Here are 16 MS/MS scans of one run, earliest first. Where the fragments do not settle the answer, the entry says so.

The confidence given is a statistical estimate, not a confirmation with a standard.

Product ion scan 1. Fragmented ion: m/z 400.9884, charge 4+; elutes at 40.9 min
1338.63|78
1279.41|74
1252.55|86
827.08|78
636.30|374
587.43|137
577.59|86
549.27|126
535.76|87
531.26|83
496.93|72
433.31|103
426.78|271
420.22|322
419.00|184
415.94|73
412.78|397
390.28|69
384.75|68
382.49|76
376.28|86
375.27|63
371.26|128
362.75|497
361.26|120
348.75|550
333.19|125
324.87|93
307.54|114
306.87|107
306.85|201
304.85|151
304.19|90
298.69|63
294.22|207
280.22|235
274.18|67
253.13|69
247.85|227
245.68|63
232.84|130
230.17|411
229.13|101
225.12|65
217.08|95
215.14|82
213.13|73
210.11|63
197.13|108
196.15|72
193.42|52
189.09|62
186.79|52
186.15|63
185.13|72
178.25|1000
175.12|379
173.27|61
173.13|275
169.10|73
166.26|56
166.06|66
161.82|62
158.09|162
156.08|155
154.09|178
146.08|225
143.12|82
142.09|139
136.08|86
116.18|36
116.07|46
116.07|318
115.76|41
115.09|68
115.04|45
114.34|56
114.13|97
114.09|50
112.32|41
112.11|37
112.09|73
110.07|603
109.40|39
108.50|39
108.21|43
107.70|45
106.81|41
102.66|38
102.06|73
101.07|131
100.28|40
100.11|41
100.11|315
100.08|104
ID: [+229.1629]-K[+229.1629]HQISESSAR
ID confidence: almost certain, 98%
Competing matches: none
Ion assignments:
101.07 immonium Q
102.06 immonium E
110.07 immonium H
112.09 immonium R-NH3
158.09 y1-NH3
175.12 y1
229.13 y2-NH3
230.17 intact tag
294.22 b1++
333.19 y3
362.75 b2++
420.22 y4
426.78 b3++
531.26 y5-H2O
549.27 y5
587.43 b1
636.30 y6

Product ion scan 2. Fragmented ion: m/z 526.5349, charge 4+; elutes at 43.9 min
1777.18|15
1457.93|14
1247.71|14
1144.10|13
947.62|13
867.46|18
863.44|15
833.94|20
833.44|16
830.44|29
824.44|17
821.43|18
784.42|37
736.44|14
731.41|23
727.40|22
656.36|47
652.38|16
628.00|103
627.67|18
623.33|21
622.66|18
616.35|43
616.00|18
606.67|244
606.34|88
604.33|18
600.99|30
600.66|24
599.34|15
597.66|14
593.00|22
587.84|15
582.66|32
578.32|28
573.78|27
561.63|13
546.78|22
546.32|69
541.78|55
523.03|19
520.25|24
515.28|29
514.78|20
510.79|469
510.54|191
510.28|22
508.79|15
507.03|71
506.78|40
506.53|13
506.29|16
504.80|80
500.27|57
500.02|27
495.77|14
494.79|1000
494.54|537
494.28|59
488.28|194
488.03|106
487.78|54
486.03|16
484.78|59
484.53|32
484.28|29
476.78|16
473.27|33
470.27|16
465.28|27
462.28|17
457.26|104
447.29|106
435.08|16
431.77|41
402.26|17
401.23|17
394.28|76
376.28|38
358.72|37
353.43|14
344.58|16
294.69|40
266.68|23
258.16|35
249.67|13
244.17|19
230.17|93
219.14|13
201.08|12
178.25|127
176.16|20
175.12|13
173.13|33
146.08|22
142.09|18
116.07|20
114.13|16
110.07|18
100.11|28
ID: [+229.1629]-ERTGAGM[+15.9949]M[+15.9949]DC[+57.0215]K[+229.1629]K[+229.1629]
ID confidence: more likely than not, 75%
Competing matches: none
Ion assignments:
230.17 intact tag
258.16 b2++
376.28 y1
401.23 b6++
447.29 y3++
504.80 y4++
510.54 p-CH4SO++++
546.32 y5-CH4SO++
578.32 y5++
599.34 b3-NH3
656.36 b4-NH3
727.40 b5-NH3
784.42 b6-NH3

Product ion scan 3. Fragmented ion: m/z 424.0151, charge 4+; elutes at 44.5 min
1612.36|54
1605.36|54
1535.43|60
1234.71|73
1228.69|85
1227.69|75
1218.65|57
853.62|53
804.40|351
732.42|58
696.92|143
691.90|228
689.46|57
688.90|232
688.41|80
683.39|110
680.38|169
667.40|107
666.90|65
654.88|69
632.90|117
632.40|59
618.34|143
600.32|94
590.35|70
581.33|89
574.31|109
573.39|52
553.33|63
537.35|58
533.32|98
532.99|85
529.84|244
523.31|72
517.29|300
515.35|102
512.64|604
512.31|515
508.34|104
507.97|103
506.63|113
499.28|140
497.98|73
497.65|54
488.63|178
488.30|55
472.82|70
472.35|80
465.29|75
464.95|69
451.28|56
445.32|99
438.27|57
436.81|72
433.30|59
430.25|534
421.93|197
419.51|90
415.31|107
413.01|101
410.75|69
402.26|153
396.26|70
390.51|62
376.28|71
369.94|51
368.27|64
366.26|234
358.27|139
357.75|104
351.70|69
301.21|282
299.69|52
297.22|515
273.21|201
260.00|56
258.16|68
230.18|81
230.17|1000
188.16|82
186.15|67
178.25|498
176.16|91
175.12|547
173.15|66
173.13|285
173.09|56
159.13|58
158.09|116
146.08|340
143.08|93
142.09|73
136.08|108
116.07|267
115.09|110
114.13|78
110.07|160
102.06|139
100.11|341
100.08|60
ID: [+229.1629]-AESTADK[+229.1629]K[+229.1629]R
ID confidence: highly likely, 90%
Competing matches: none
Ion assignments:
102.06 immonium E
158.09 y1-NH3
175.12 y1
230.17 intact tag
273.21 a1
297.22 y3+++
301.21 b1
402.26 a2
419.51 p-H2O++++
421.93 y7+++
430.25 b2
436.81 y3-NH3++
445.32 y3++
464.95 y8+++
465.29 y8+++ M+1
499.28 b3-H2O
515.35 y2-NH3
517.29 b3
529.84 y5-NH3++
581.33 b7++
600.32 b4-H2O
618.34 b4
632.40 y7++
688.41 y8-NH3++
696.92 y8++
804.40 b6

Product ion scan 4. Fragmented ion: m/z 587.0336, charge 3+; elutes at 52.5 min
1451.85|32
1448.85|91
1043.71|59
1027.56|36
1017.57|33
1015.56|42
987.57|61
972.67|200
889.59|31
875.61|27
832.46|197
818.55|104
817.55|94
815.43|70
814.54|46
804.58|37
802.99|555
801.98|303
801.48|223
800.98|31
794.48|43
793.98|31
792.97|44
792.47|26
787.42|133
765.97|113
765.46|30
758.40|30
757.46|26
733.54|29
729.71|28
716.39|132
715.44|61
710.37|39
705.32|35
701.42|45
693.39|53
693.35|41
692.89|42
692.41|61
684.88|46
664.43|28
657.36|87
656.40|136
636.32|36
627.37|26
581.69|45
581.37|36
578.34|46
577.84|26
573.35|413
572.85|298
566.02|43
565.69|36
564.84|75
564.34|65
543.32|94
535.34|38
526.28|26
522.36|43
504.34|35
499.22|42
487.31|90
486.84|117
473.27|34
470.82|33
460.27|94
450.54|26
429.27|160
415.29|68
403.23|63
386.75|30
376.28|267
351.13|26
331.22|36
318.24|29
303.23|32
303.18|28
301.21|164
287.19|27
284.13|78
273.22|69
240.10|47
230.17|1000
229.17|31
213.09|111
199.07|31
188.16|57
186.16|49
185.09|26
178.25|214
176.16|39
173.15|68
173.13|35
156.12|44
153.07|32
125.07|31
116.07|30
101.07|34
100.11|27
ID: [+229.1629]-TEQQAPAAK[+229.1629]K[+229.1629]
ID confidence: almost certain, 98%
Competing matches: none
Ion assignments:
101.07 immonium Q
230.17 intact tag
303.23 a1
331.22 b1
376.28 y1
460.27 b2
486.84 y5++
522.36 y6++
692.41 b9++
716.39 b4
733.54 y2
787.42 b5
804.58 y3
875.61 y4
972.67 y5
1043.71 y6

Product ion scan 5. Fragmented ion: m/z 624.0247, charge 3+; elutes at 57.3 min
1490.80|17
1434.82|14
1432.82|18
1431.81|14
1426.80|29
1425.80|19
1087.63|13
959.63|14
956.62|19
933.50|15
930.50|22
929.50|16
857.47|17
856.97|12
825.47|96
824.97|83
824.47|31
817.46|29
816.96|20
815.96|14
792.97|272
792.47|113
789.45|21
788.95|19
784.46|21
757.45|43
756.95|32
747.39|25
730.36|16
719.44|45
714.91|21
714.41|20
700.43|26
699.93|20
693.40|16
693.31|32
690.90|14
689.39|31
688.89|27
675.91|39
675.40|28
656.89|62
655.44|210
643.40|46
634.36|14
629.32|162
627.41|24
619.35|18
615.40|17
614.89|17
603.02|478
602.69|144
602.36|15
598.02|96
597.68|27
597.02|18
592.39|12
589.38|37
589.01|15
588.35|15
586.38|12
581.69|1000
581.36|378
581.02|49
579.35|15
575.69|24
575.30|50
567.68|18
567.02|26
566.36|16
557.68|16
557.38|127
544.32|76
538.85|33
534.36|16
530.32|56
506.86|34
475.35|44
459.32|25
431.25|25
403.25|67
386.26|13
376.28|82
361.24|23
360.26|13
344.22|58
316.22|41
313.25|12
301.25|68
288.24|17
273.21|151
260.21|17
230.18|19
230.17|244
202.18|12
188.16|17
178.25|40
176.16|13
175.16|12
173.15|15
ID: [+229.1629]-NSM[+15.9949]DTK[+229.1629]PM[+15.9949]VK[+229.1629]
ID confidence: highly likely, 85%
Competing matches: none
Ion assignments:
230.17 intact tag
316.22 a1
344.22 b1
376.28 y1
403.25 a2
431.25 b2
475.35 y2
506.86 y5-CH4SO++
538.85 y5++
557.38 y6-CH4SO++
589.38 y6++
602.69 p-CH4SO+++
629.32 b4-CH4SO
655.44 y4-CH4SO
693.31 b4
719.44 y4
730.36 b5-CH4SO
1087.63 b6-CH4SO

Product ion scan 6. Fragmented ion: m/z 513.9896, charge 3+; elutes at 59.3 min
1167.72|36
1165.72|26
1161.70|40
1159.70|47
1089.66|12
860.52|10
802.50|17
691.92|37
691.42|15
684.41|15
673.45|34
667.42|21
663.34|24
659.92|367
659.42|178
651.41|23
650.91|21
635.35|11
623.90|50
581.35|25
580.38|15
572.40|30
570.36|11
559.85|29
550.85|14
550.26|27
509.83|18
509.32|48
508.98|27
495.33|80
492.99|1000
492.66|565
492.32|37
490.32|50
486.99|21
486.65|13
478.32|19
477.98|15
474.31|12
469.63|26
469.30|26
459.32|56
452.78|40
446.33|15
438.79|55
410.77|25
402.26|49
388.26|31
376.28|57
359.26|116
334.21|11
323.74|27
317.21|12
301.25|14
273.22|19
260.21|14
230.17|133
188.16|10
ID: [+229.1629]-SK[+229.1629]ETLM[+15.9949]K[+229.1629]
ID confidence: more likely than not, 70%
Competing matches: none
Ion assignments:
230.17 intact tag
317.21 b1
376.28 y1
402.26 b3++
452.78 b4++
459.32 y2-CH4SO
492.66 p-CH4SO+++
492.99 p-CH4SO+++ M+1
572.40 y3-CH4SO
673.45 y4-CH4SO
802.50 y5-CH4SO

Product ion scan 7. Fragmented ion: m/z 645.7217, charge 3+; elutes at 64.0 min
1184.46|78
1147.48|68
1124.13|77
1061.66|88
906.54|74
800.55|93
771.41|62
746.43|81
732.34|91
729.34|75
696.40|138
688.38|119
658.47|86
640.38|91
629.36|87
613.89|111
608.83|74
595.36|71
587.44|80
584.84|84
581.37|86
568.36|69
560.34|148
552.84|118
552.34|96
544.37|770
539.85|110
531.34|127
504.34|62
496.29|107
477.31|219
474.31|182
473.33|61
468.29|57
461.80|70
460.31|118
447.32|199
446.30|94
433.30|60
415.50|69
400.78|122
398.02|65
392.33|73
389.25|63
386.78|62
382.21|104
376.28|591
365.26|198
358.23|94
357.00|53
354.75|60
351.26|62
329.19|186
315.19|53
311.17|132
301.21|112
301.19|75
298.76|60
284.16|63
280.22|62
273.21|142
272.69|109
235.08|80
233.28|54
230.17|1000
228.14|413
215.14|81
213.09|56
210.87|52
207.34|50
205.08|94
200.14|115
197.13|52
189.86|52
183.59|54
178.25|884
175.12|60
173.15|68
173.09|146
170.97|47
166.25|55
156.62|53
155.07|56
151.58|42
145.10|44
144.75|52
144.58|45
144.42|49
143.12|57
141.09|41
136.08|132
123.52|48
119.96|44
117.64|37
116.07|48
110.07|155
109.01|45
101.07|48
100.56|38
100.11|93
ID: [+229.1629]-K[+229.1629]AAAFNQSDPAK[+229.1629]
ID confidence: almost certain, 98%
Competing matches: none
Ion assignments:
101.07 immonium Q
230.17 intact tag
272.69 y3++
365.26 b3++
376.28 y1
400.78 b4++
447.32 y2
474.31 b5++
531.34 b6++
544.37 y3
587.44 b1
595.36 b7++
658.47 b2
696.40 b9++
746.43 y5
800.55 b4
1061.66 b6

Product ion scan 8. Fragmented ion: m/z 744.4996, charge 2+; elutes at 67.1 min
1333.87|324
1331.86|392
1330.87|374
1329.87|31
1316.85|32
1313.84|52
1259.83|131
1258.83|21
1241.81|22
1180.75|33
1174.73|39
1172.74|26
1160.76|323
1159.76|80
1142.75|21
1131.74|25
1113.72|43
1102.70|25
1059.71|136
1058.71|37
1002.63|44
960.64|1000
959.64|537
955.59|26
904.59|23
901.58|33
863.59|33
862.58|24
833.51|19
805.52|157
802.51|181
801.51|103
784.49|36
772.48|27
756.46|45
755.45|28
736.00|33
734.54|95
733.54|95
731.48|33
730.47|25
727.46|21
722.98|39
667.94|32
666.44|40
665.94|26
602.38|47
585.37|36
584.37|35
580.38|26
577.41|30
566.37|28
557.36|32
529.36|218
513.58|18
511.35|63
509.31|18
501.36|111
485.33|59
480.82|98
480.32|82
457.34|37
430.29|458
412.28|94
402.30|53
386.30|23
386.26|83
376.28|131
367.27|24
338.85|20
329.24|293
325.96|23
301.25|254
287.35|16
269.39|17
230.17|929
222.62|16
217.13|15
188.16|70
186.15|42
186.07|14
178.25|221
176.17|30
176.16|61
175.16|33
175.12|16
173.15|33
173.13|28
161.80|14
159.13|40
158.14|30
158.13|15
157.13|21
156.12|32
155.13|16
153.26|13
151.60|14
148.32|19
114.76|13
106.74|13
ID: [+229.1629]-VTVPEK[+229.1629]K[+229.1629]
ID confidence: more likely than not, 80%
Competing matches: none
Ion assignments:
230.17 intact tag
301.25 a1
329.24 b1
376.28 y1
402.30 a2
412.28 b2-H2O
430.29 b2
480.32 y4++
480.82 y4++ M+1
501.36 a3
511.35 b3-H2O
529.36 b3
580.38 y6++
584.37 int. PEK[+229.1629]
727.46 a5
733.54 y2
755.45 b5
862.58 y3
959.64 y4
1058.71 y5
1159.76 y6

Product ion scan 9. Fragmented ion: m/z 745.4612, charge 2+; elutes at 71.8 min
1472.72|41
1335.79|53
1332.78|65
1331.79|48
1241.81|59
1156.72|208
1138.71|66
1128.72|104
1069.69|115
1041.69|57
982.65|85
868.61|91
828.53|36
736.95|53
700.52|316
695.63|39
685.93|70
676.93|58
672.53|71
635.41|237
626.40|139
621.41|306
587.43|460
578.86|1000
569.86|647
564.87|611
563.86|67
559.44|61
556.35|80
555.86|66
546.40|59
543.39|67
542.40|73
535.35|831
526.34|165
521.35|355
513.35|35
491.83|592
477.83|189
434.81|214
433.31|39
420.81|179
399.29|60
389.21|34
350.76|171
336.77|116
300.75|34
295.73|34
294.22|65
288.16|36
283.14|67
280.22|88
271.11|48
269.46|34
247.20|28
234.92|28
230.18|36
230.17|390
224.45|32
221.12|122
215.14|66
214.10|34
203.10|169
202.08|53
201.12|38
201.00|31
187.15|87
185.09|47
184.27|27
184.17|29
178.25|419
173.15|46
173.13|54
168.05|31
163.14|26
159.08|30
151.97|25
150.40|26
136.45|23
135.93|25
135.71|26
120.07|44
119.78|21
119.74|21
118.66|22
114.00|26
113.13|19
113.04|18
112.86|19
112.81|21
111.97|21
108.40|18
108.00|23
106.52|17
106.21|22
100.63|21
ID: [+229.1629]-K[+229.1629]LPANSSLTT
ID confidence: highly likely, 95%
Competing matches: none
Ion assignments:
120.07 y1
173.13 int. SL-CO
187.15 int. LT-CO
201.12 int. SL
202.08 int. NS
203.10 y2-H2O
215.14 int. LT
221.12 y2
230.17 intact tag
283.14 int. PAN
288.16 int. SSL
389.21 int. SSLT
491.83 b5++
526.34 b6-H2O++
535.35 b6++
559.44 a1
569.86 b7-H2O++
578.86 b7++
587.43 b1
626.40 b8-H2O++
635.41 b8++
672.53 a2
676.93 b9-H2O++
685.93 b9++
700.52 b2
736.95 p-NH3++
868.61 b4
982.65 b5
1041.69 a6
1069.69 b6
1128.72 a7
1138.71 b7-H2O
1156.72 b7

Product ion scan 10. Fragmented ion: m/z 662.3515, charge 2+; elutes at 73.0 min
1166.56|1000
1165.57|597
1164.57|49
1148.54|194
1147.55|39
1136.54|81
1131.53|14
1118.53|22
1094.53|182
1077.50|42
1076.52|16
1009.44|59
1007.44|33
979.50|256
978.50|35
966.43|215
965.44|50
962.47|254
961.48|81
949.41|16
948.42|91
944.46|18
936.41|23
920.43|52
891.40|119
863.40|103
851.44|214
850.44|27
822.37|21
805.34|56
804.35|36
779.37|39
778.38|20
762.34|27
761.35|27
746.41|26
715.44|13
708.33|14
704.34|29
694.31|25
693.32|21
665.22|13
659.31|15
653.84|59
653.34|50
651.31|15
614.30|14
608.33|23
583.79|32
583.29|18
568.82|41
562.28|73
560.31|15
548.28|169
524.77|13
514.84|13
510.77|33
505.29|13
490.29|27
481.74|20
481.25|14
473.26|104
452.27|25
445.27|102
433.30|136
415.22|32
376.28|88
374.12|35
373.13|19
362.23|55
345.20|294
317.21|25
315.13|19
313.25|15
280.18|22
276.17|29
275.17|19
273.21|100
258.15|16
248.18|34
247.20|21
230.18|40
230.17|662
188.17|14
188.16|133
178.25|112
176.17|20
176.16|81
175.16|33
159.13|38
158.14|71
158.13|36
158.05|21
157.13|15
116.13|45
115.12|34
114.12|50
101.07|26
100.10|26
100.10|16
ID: no reliable match

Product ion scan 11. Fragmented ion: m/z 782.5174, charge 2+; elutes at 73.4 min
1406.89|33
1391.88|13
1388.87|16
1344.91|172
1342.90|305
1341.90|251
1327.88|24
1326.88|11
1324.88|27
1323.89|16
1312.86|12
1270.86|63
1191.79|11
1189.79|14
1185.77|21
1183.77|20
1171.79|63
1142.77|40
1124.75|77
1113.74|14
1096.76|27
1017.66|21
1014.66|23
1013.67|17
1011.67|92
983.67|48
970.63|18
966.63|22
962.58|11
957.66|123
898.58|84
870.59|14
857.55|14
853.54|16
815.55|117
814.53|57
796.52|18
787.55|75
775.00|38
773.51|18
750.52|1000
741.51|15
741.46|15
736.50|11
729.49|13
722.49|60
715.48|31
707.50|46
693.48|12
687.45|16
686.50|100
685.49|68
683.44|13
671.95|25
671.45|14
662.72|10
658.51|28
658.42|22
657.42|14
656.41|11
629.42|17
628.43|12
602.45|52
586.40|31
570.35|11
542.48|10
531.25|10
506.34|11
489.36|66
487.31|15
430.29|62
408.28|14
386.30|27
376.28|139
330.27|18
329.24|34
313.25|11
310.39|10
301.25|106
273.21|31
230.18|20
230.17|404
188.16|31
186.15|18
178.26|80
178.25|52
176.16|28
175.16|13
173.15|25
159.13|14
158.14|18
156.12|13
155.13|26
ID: [+229.1629]-VK[+229.1629]EM[+15.9949]ILK[+229.1629]
ID confidence: more likely than not, 75%
Competing matches: none
Ion assignments:
230.17 intact tag
301.25 a1
329.24 b1
376.28 y1
489.36 y2
602.45 y3
658.51 a2
685.49 y4-CH4SO
686.50 b2
750.52 p-CH4SO++
773.51 p-H2O++
787.55 a3
814.53 y5-CH4SO
815.55 b3
898.58 b4-CH4SO
962.58 b4
1011.67 b5-CH4SO
1124.75 b6-CH4SO
1171.79 y6-CH4SO

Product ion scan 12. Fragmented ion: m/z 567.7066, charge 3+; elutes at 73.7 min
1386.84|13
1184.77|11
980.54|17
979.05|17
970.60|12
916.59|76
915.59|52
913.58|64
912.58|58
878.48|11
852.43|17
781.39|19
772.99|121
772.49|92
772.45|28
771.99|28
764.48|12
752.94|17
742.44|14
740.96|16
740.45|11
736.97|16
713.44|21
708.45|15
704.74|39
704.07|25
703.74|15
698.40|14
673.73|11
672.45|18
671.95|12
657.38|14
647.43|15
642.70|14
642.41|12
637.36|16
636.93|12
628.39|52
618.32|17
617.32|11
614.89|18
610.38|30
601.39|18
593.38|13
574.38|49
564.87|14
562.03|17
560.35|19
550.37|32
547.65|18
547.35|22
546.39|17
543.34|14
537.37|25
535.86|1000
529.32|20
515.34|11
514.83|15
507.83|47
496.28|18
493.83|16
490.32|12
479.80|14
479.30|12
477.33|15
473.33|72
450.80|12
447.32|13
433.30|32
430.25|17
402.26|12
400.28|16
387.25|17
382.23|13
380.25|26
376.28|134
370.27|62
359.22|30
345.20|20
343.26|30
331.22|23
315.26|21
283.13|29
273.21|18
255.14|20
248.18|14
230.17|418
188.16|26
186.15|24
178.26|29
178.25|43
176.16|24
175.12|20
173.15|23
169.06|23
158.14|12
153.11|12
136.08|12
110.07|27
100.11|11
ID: [+229.1629]-EALK[+229.1629]NITPK[+229.1629]
ID confidence: highly likely, 90%
Competing matches: none
Ion assignments:
230.17 intact tag
331.22 a1
359.22 b1
376.28 y1
402.26 a2
430.25 b2
450.80 b4++
473.33 y2
507.83 b5++
515.34 a3
543.34 b3
562.03 p-NH3+++
574.38 y3
614.89 b7++
671.95 y8++
672.45 y8++ M+1

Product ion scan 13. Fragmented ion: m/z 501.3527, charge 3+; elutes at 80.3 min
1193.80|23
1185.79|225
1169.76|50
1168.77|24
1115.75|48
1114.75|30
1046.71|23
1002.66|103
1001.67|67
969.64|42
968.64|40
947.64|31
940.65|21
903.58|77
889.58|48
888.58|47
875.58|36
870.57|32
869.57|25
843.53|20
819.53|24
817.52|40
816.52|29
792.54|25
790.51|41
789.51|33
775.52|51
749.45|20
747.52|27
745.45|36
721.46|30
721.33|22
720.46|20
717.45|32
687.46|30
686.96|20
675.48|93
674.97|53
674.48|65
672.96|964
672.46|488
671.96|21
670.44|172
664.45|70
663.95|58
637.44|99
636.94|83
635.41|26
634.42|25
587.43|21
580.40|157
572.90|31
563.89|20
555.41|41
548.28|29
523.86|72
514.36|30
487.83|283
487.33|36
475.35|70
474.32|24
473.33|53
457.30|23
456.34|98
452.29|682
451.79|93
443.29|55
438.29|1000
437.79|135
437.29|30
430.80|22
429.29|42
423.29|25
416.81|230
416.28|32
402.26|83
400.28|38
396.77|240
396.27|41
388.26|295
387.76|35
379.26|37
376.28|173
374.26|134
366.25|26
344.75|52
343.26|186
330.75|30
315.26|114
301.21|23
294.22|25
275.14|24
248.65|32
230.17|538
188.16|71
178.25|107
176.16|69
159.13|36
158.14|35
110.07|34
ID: [+229.1629]-IIVDK[+229.1629]VK[+229.1629]
ID confidence: highly likely, 90%
Competing matches: none
Ion assignments:
230.17 intact tag
315.26 a1
343.26 b1
376.28 y1
416.81 y3++
456.34 b2
474.32 y4++
475.35 y2
514.36 b5++
523.86 y5++
555.41 b3
563.89 b6++
580.40 y6++
670.44 b4
947.64 y4
1046.71 y5

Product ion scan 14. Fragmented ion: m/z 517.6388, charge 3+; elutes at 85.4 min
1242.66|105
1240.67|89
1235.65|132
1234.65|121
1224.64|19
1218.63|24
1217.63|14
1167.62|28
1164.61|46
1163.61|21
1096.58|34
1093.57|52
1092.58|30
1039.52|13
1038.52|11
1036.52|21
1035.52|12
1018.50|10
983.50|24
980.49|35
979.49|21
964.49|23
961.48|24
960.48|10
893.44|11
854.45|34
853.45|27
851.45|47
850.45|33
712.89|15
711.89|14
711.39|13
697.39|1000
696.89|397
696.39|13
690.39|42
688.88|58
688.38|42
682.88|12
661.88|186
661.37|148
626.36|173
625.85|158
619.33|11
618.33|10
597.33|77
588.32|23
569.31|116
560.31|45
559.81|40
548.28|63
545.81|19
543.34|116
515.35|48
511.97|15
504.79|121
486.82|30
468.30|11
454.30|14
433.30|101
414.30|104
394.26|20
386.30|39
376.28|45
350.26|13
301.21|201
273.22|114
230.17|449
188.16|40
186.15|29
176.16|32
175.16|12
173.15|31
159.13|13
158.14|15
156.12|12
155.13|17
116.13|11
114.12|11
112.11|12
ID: unassigned

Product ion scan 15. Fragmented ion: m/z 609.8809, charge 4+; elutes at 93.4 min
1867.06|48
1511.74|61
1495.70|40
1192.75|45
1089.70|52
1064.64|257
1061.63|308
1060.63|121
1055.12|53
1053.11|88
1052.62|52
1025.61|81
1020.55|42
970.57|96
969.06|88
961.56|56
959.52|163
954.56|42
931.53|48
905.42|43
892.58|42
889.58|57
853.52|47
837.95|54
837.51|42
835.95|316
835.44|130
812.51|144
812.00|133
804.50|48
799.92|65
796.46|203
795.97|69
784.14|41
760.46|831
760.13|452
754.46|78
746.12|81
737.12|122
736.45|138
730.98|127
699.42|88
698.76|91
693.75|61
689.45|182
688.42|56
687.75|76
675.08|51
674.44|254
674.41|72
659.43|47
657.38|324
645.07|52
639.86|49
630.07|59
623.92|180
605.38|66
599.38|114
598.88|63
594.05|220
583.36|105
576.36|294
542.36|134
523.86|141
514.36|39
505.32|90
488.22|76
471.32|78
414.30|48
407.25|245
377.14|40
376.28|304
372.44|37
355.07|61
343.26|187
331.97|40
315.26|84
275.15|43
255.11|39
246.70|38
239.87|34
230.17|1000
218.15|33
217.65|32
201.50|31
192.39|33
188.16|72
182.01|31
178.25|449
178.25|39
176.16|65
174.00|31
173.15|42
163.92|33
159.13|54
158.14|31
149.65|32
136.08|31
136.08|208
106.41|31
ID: [+229.1629]-LAGADRYLTSIK[+229.1629]IAEK[+229.1629]
ID confidence: almost certain, 99%
Competing matches: none
Ion assignments:
136.08 immonium Y
230.17 intact tag
315.26 a1
343.26 b1
376.28 y1
407.25 b6++
414.30 b2
471.32 b3
505.32 y2
514.36 a4
523.86 y5++
542.36 b4
576.36 y3
583.36 b12+++
594.05 y11+++
605.38 p-H2O++++
623.92 y7++
657.38 b5
659.43 int. TSIK[+229.1629]
674.44 y8++
675.08 y14+++
687.75 b15+++
689.45 y4
698.76 y15+++
730.98 y9++
796.46 b6-NH3
812.51 y10++
959.52 b7-NH3

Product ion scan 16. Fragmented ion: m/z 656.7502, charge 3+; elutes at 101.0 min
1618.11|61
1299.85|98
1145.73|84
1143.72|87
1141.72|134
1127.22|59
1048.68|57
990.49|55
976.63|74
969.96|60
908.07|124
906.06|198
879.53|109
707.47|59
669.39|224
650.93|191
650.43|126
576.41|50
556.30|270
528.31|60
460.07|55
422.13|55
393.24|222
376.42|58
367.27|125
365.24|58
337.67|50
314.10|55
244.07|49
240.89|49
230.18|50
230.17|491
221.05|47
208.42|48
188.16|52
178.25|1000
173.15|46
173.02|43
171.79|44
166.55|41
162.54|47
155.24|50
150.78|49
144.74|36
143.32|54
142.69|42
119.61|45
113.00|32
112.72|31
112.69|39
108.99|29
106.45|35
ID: [+229.1629]-YYLPLLAGDK[+229.1629]K[+229.1629]
ID confidence: more likely than not, 80%
Competing matches: none
Ion assignments:
230.17 intact tag
365.24 a1
367.27 y2++
393.24 b1
528.31 a2
556.30 b2
650.43 y8++
650.93 y8++ M+1
669.39 b3
879.53 b5
976.63 y5
1299.85 y8

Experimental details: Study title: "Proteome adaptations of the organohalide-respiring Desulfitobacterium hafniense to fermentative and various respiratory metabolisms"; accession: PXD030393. This one is from Desulfitobacterium hafniense DCB-2. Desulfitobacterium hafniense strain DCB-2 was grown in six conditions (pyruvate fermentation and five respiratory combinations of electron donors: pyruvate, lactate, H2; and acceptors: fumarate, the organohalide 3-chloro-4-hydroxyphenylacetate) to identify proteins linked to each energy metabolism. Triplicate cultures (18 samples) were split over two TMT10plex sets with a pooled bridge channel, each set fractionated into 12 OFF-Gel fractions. Recorded for this sample: strain: DCB-2; material: cells; extract: OFF-Gel peptide fraction; fraction: 11. Proteolysis was carried out with trypsin. Instrument: Orbitrap Fusion Lumos (fragmentation by HCD).